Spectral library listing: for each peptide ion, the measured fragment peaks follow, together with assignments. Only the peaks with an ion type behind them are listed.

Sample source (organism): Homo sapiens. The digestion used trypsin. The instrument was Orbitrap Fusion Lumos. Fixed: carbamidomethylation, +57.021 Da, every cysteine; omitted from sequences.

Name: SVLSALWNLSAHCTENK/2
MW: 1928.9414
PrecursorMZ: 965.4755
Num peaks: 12
159.112 25 a2
187.108 31 b2
440.248 44 b5-H2O
651.278 27 y5
736.865 24 y12++
788.340 44 y6
946.399 42 y8
1059.485 25 y9
1173.533 72 y10
1342.587 39 y11-NH3
1359.606 100 y11
1630.737 28 y14
Estimated probability: 0.99